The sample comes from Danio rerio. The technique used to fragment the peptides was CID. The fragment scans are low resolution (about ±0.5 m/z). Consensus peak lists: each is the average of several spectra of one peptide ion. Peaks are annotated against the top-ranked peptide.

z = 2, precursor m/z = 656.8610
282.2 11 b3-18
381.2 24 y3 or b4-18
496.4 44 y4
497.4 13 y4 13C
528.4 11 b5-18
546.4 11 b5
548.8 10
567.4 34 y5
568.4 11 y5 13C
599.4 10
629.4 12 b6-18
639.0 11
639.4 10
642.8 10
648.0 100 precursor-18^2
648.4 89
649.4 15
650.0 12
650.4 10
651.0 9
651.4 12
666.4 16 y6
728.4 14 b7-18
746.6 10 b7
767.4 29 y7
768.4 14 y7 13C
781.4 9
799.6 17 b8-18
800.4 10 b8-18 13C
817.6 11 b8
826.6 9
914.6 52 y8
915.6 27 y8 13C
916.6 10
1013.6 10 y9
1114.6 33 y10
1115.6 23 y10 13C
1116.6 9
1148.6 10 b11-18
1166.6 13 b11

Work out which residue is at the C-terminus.
K (lysine).

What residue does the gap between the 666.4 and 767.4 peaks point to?
gap=101.0; residue=threonine (T); residue mass=101.0

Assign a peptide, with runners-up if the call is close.
VVTVFTVADAYK
How sure: 99%

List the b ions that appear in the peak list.
b5, b7, b8 and b11.

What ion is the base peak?
m/z 648.0, ion precursor-18^2, the whole peptide after loss of water.

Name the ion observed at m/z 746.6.
m/z 746.6 is assigned as b7, that is, the first 7 residues (VVTVFTV), charge 1+.

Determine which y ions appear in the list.
y4, y5, y6, y7, y8, y9 and y10.